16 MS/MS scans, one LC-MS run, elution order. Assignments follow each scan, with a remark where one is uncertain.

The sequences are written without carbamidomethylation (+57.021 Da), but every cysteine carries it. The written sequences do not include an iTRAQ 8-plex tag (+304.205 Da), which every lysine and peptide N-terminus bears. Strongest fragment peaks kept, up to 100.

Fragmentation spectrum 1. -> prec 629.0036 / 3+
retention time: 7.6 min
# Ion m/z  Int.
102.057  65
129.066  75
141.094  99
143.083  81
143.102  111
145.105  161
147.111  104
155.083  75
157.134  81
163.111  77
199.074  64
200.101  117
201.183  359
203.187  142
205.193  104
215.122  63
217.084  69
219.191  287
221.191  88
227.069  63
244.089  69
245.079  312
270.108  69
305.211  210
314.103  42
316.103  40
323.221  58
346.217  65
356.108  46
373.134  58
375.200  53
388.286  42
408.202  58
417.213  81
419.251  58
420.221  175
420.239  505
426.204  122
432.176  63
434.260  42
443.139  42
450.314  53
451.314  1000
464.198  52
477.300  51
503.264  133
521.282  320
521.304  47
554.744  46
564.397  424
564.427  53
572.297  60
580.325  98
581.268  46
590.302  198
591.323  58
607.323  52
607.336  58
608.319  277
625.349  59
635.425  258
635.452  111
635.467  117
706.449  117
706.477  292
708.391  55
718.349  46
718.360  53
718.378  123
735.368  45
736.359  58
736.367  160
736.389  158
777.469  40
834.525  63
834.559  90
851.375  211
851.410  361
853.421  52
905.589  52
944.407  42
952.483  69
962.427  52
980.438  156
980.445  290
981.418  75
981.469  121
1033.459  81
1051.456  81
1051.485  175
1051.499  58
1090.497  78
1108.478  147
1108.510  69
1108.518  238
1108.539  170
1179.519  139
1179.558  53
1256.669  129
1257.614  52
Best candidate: DTSQDEAGAAAIK (confidence 0.99)
Protein match: HP domain-containing protein (Ahy_A04g020442, A0A445DHP5)
Position in protein: 71-83
Organism: Arachis hypogaea
Peak identities:
- 451.31: y1+
- 420.24: b1+
- 564.40: y2+
- 851.41: b5+
- 521.28: b2+
- 706.48: y4+
- 980.45: b6+
- 608.32: b3+
- 305.21: whole tag
- 590.30: b3-H2O+
- 1051.49: b7+
- 736.39: b4+
- 200.10: internal-AGA
- 635.45: y3+
- 580.33: a3+
- 1033.46: b7-H2O+
- 1090.50: b8-H2O+
- 1108.51: b8+
- 834.53: y6+
- 432.18: internal-TSQD
- 373.13: internal-QDE
- 1179.56: b9+
- 718.36: b4-H2O+
- 905.59: y7+
- 962.43: b6-H2O+

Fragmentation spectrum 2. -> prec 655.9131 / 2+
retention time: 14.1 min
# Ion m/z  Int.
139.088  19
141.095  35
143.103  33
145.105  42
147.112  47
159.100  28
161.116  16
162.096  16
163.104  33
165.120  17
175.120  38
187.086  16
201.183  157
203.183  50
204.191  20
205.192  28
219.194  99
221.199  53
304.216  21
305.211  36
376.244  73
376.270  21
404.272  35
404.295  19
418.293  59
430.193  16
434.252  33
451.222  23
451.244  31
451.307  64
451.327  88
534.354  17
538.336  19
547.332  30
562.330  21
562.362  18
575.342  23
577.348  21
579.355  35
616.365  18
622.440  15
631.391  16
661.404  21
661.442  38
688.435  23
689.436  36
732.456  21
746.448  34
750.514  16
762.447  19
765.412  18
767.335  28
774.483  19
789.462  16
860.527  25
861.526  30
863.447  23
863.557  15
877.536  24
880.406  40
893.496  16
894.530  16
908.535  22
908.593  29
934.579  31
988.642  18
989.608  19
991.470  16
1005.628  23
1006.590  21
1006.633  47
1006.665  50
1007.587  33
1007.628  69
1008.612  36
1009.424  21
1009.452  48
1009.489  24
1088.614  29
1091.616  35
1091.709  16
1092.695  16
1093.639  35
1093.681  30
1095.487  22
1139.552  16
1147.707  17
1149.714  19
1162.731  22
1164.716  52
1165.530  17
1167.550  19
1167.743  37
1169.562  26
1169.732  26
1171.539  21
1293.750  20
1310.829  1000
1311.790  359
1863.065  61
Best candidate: LSNLGAK (confidence 0.50); something else (confidence 0.50)
Peak identities:
- 1310.83: parent+
- 451.33: y1+
- 418.29: b1+
- 305.21: whole tag
- 860.53: b6+
- 732.46: b4+
- 789.46: b5+

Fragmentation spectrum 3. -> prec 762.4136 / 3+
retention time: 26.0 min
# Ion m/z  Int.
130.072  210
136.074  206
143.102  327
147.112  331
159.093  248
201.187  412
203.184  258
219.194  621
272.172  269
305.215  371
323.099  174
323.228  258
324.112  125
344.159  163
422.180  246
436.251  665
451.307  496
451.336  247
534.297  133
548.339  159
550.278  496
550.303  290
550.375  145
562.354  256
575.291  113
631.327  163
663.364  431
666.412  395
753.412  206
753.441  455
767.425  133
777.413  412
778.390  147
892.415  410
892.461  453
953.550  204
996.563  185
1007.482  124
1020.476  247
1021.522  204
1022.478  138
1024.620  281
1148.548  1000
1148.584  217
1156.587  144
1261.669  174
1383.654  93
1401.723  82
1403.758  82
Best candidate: MNLNDQQLASLSSQK (confidence 0.99)
Peak identities:
- 436.25: b1+
- 753.44: y4+
- 892.46: b5+
- 777.41: b4+
- 666.41: y3+
- 305.22: whole tag
- 550.30: b2+
- 562.35: y2-NH3+
- 1148.58: b7+
- 953.55: y6+
- 1261.67: b8+
- 1401.72: b10-H2O+

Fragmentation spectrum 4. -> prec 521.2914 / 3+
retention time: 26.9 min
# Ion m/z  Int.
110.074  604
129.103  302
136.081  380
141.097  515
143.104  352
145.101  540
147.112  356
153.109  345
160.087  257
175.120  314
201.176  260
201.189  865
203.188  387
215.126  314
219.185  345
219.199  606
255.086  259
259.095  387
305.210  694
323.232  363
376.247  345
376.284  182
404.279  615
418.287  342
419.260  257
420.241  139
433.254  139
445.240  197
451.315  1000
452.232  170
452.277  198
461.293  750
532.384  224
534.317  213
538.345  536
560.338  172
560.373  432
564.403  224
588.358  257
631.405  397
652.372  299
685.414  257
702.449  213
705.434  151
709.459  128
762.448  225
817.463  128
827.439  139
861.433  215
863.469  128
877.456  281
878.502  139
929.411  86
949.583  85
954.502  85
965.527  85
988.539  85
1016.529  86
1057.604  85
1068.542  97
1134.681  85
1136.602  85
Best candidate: VGVAMDFSK (confidence 0.99)
Protein match: UspA domain-containing protein (Ahy_A04g019444, A0A445DFY6)
Position in protein: 7-15
Organism: Arachis hypogaea
Peak identities:
- 451.32: y1+
- 305.21: whole tag
- 404.28: b1+
- 538.35: y2+
- 560.37: b3+
- 631.41: b4+
- 685.41: y3+
- 762.45: b5+
- 376.28: a1+

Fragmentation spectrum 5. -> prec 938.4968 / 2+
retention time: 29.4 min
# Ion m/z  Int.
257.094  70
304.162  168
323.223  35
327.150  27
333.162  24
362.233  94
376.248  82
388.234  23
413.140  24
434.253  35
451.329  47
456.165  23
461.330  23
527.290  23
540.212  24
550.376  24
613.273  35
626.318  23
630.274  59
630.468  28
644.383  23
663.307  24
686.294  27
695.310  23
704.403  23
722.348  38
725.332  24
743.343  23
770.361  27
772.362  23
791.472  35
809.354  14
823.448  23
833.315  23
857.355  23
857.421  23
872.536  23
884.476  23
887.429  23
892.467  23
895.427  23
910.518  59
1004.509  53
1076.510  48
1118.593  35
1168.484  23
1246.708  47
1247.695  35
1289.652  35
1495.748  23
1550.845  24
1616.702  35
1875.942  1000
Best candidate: GPQTLAFNLPNDER (confidence 0.90)
Peak identities:
- 304.16: y2+
- 362.23: b1+
- 630.27: y5+
- 1246.71: b9+
- 1289.65: y11+
- 857.42: y7+

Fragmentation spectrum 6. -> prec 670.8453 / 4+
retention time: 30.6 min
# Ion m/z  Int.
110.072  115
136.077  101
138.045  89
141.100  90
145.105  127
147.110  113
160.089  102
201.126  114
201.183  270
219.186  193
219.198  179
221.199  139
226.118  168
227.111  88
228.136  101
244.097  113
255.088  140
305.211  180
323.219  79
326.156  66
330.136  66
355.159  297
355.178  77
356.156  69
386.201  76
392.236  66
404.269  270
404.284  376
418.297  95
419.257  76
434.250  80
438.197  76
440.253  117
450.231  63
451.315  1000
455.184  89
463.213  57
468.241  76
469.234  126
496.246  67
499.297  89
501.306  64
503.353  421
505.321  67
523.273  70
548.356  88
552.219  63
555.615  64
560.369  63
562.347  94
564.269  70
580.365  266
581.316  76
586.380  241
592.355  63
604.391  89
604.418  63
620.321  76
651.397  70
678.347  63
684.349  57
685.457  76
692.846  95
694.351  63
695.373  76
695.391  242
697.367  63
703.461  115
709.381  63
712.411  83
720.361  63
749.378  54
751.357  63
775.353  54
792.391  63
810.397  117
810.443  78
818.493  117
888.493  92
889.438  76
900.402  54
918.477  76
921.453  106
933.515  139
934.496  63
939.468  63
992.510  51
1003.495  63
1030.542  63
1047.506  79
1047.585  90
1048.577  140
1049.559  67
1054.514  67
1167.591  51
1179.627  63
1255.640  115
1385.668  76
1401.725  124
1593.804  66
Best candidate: VVTVDDNPQEILNEDDEK (confidence 0.99)
Protein match: Factor of DNA methylation (Ahy_B09g094640, A0A444XBT6)
Position in protein: 548-565
Organism: Arachis hypogaea
Peak identities:
- 451.32: y1+
- 503.35: b2+
- 404.28: b1+
- 580.37: y2+
- 695.39: y3+
- 586.38: b3-H2O+
- 933.52: b6+
- 1401.73: b10+
- 818.49: b5+
- 703.46: b4+
- 1255.64: b9-NH3+
- 921.45: y5-H2O+
- 562.35: y2-H2O+
- 604.39: b3+
- 685.46: b4-H2O+
- 695.37: internal-PQEILN
- 792.39: y4-H2O+
- 939.47: y5+
- 1030.54: b7-NH3+

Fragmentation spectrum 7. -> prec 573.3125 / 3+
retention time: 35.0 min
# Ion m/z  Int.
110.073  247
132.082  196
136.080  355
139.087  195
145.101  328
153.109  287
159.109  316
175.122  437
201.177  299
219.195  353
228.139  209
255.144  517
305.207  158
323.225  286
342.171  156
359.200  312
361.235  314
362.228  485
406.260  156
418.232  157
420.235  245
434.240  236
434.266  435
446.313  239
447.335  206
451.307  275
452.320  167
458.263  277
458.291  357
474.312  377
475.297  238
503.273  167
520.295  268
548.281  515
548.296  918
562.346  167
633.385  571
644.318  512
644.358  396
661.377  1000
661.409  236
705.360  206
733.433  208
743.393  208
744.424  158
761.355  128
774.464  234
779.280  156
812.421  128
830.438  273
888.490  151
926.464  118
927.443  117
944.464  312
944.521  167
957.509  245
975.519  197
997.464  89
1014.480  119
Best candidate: ENLLNSVADVSPR (confidence 0.99)
Protein match: Acyl-coenzyme A oxidase (Ahy_A03g015158, A0A445DZS7)
Position in protein: 302-314
Organism: Arachis hypogaea
Peak identities:
- 661.38: b3+
- 548.30: b2+
- 633.39: a3+
- 255.14: y2-NH3+
- 175.12: y1+
- 644.36: b3-NH3+
- 359.20: y3+
- 944.46: y9+
- 458.26: y4+
- 830.44: y8+
- 520.30: a2+
- 957.51: b6-H2O+
- 774.46: b4+
- 743.39: y7+
- 975.52: b6+
- 342.17: y3-NH3+
- 406.26: a1+
- 888.49: b5+
- 812.42: y8-H2O+
- 926.46: y9-H2O+
- 927.44: y9-NH3+

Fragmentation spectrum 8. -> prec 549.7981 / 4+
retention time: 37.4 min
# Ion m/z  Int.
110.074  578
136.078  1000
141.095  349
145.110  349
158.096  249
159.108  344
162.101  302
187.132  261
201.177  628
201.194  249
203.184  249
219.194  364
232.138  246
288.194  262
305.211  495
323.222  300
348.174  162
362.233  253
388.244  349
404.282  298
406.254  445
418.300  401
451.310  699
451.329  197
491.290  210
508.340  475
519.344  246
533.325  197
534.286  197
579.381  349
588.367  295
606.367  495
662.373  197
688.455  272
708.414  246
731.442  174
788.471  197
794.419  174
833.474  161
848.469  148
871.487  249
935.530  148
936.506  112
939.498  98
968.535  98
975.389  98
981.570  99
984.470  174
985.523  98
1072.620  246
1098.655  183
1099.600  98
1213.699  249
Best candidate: TISVTEYLNYEAGK (confidence 0.99)
Peak identities:
- 136.08: immonium Y
- 451.31: y1+
- 305.21: whole tag
- 606.37: b3+
- 508.34: y2+
- 406.25: b1+
- 579.38: y3+
- 588.37: b3-H2O+
- 871.49: y5+
- 519.34: b2+
- 708.41: y4+
- 788.47: b5-H2O+
- 935.53: b6+
- 985.52: y6+

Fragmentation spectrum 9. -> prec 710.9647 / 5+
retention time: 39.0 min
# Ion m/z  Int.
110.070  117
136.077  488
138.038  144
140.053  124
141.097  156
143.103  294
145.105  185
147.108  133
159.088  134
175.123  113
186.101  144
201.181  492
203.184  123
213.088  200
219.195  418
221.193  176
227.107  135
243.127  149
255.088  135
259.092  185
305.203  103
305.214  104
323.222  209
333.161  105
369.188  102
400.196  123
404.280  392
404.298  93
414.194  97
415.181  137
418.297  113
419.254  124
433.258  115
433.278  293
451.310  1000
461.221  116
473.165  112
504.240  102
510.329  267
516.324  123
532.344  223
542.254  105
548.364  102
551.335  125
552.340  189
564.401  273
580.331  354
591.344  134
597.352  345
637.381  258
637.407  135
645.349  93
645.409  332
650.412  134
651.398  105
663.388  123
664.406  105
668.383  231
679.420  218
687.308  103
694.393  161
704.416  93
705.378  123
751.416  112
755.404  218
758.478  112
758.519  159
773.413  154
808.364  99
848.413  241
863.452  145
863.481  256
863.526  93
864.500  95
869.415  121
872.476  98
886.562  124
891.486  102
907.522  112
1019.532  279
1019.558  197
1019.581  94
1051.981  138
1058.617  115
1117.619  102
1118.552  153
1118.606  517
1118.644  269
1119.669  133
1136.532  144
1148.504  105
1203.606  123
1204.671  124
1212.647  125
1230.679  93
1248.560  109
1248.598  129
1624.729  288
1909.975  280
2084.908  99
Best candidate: QFVPDMEITYIPEGSHFVHEQVPDK (confidence 0.90)
Peak identities:
- 451.31: y1+
- 136.08: immonium Y
- 580.33: b2+
- 433.28: b1+
- 1909.98: y14+
- 679.42: b3+
- 1019.56: y6+
- 552.34: a2+
- 663.39: y3+
- 110.07: immonium H
- 651.40: a3+
- 891.49: b5+

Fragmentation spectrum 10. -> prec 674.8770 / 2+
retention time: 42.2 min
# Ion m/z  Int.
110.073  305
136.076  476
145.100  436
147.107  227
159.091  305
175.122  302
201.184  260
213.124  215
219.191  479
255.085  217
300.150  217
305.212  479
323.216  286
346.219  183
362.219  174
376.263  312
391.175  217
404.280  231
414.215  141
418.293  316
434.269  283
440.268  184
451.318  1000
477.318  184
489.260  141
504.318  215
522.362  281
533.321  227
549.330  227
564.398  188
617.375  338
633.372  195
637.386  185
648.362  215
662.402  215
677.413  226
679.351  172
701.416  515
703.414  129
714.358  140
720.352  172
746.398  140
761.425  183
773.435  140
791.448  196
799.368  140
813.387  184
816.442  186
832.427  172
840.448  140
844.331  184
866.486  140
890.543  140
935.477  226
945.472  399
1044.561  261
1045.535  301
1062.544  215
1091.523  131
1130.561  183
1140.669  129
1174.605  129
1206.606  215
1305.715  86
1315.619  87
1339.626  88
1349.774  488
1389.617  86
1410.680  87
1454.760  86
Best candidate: VEDIWNLR (confidence 0.95)
Peak identities:
- 701.42: y5+
- 305.21: whole tag
- 945.47: y7+
- 159.09: immonium W
- 175.12: y1+
- 404.28: b1+
- 533.32: b2+
- 648.36: b3+
- 816.44: y6+
- 761.43: b4+

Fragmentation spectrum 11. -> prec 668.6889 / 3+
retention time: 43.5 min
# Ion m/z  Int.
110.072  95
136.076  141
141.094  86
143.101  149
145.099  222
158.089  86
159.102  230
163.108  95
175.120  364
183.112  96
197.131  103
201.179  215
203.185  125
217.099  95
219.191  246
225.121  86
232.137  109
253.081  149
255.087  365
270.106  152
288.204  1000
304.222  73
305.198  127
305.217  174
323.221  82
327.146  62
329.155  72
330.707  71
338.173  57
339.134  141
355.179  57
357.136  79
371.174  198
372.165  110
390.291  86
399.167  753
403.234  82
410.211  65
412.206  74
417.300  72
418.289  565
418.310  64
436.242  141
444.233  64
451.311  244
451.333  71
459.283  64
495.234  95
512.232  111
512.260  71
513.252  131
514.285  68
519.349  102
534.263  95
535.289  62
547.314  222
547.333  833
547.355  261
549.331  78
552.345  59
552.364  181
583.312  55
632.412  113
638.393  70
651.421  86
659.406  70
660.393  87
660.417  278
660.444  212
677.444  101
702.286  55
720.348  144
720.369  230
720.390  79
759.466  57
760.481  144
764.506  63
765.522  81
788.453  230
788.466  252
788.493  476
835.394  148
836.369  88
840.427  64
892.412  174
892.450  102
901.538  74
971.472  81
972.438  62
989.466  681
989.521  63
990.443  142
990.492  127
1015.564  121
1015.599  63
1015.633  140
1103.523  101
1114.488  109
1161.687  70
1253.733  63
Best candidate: LELQLNPGDSVMDIR (confidence 0.99)
Peak identities:
- 288.20: y2+
- 547.33: b2+
- 989.47: y9+
- 418.29: b1+
- 788.49: b4+
- 175.12: y1+
- 660.42: b3+
- 720.37: y6+
- 892.41: y8+
- 270.11: internal-PGD
- 835.39: y7+
- 760.48: a4+
- 632.41: a3+
- 519.35: a2+
- 1103.52: y10+
- 534.26: y4+
- 495.23: y9++
- 158.09: y1-NH3+
- 403.23: y3+
- 971.47: y9-H2O+
- 357.14: internal-PGDS
- 1015.60: b6+
- 972.44: y9-NH3+

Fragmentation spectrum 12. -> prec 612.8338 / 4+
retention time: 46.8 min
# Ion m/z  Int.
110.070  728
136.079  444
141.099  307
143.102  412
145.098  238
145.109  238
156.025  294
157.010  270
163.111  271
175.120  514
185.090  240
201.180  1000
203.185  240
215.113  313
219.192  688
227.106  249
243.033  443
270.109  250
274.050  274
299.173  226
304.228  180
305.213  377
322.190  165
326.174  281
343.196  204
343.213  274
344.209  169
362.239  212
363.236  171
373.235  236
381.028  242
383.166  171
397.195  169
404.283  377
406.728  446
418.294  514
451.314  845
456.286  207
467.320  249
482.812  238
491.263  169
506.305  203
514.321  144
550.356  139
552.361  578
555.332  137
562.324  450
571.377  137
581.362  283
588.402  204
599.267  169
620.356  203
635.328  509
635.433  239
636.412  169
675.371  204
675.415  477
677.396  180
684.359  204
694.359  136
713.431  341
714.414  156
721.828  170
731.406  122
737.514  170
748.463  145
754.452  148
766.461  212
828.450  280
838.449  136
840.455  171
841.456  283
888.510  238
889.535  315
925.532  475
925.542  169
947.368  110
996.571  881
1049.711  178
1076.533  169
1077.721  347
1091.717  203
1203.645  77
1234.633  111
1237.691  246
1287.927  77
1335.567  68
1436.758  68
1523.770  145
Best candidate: ADALHLAIEEVGPDGSLIPAR (confidence 0.98)
Peak identities:
- 996.57: b7+
- 110.07: immonium H
- 552.36: y5-NH3+
- 175.12: y1+
- 562.32: b3+
- 406.73: b5++
- 305.21: whole tag
- 713.43: y7+
- 828.45: y8+
- 343.21: y3+
- 270.11: internal-GPD
- 456.29: y4+
- 675.37: b10-H2O++
- 925.54: b6+
- 555.33: b8++

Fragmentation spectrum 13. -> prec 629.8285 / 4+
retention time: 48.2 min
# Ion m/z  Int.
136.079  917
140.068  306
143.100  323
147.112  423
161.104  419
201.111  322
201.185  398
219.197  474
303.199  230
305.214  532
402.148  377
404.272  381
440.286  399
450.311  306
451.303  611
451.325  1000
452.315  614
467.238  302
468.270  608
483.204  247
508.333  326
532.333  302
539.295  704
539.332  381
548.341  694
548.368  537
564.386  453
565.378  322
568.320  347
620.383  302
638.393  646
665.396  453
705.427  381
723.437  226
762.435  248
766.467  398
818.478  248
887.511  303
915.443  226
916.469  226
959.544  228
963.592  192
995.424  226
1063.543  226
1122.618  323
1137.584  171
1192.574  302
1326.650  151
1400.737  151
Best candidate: YAVYDFEYLTEGNVPK (confidence 0.90)
Peak identities:
- 451.33: y1+
- 638.39: b3+
- 468.27: b1+
- 548.37: y2+
- 305.21: whole tag
- 440.29: a1+
- 620.38: b3-H2O+
- 1192.57: b7+
- 1063.54: b6+
- 916.47: b5+

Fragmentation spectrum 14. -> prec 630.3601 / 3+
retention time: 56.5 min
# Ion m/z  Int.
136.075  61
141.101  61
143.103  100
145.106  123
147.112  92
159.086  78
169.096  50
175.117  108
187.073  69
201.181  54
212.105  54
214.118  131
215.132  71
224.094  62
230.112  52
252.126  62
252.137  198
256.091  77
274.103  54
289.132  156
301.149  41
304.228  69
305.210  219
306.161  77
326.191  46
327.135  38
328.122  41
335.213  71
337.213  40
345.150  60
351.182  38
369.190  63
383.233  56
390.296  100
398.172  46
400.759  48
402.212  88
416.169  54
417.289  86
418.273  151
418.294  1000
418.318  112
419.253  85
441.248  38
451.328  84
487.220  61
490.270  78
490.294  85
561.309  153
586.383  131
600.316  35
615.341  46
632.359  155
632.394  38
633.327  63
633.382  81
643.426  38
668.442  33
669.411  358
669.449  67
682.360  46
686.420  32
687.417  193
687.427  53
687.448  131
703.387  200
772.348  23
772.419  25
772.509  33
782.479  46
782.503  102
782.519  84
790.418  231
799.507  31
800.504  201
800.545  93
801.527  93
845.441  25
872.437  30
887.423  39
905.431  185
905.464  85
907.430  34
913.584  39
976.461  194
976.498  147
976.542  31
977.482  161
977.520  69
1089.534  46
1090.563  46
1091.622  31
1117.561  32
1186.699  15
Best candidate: IPATLIADSAAAALMR (confidence 0.99)
Peak identities:
- 418.29: b1+
- 669.41: b4-H2O+
- 790.42: y8+
- 305.21: whole tag
- 800.50: b5+
- 703.39: y7+
- 289.13: y2-NH3+
- 632.36: y6+
- 561.31: y5+
- 976.50: y10+
- 214.12: internal-AAA
- 586.38: b3+
- 175.12: y1+
- 782.50: b5-H2O+
- 390.30: a1+
- 402.21: y3-NH3+
- 905.46: y9+
- 490.27: y4+
- 256.09: internal-ADS-H2O
- 306.16: y2+
- 141.10: internal-PA-CO
- 274.10: internal-ADS
- 687.43: b4+
- 230.11: internal-SAA
- 169.10: internal-PA
- 615.34: y6-NH3+
- 301.15: internal-SAAA
- 887.42: y9-H2O+
- 913.58: b6+
- 772.42: y8-H2O+
- 1186.70: b9+

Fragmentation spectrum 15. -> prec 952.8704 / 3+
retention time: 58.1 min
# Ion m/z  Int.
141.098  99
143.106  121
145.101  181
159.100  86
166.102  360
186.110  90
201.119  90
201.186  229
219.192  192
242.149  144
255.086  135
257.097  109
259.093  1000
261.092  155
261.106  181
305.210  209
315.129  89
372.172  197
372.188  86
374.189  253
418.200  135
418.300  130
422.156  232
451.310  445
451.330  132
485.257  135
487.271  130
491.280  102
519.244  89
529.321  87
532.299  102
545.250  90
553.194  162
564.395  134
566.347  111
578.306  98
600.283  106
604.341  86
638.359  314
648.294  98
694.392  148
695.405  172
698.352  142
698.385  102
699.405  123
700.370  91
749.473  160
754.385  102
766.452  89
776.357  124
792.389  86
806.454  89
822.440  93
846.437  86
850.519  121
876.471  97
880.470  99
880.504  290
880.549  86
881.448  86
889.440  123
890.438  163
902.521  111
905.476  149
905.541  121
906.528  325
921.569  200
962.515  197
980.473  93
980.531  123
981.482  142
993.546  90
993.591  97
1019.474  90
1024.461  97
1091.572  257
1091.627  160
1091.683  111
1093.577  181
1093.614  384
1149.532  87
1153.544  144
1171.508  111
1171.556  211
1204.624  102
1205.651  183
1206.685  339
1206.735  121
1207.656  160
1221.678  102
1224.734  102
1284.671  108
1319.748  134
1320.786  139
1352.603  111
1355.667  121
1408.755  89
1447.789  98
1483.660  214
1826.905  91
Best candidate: WFPASSLILQSTDLLSVQDK (confidence 0.99)
Protein match: AB hydrolase-1 domain-containing protein (Ahy_A06g028183, A0A445CQG9)
Position in protein: 246-265
Organism: Arachis hypogaea
Peak identities:
- 451.31: y1+
- 1093.61: b7+
- 1206.69: b8+
- 638.36: b2+
- 880.50: y5+
- 962.52: b6-H2O+
- 694.39: y3+
- 1319.75: b9+
- 980.53: b6+
- 566.35: y2+
- 1221.68: y8+
- 993.59: y6+
- 806.45: b4+

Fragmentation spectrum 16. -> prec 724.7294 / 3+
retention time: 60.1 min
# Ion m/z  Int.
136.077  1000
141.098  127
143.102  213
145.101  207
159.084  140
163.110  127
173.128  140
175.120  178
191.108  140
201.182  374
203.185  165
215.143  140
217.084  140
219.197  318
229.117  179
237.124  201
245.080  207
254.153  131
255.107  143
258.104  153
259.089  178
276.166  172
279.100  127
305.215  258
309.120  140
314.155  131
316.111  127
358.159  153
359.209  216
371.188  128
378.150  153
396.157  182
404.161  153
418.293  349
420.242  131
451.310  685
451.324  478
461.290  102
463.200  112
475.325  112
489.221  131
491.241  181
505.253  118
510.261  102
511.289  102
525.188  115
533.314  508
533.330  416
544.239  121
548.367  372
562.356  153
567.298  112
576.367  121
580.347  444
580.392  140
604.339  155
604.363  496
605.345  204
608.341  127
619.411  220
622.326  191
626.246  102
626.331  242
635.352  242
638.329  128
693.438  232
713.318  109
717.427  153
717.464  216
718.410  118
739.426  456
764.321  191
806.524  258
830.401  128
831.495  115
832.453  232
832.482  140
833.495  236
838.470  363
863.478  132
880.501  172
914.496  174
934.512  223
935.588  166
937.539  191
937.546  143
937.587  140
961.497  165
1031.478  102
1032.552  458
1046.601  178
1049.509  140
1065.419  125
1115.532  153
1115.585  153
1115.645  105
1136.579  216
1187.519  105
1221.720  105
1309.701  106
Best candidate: SFSLVVVSDALDYLSPR (confidence 0.90)
Peak identities:
- 136.08: immonium Y
- 739.43: b4+
- 305.22: whole tag
- 635.35: y5+
- 934.51: y8+
- 359.21: y3+
- 1136.58: y10+
- 175.12: y1+
- 937.59: b6+
- 1049.51: y9+
- 863.48: y7+
- 608.34: b3-H2O+

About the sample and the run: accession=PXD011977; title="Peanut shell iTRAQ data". The specimen is from Arachis hypogaea. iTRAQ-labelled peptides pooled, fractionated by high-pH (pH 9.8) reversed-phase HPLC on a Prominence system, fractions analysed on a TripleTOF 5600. Recorded for this sample: run type: fraction series; material: shell; extract: high-pH reversed-phase peptide fraction; itraq channels: mixed treatment conditions. The protease here was trypsin. Measurements were performed with TripleTOF 5600 as the instrument.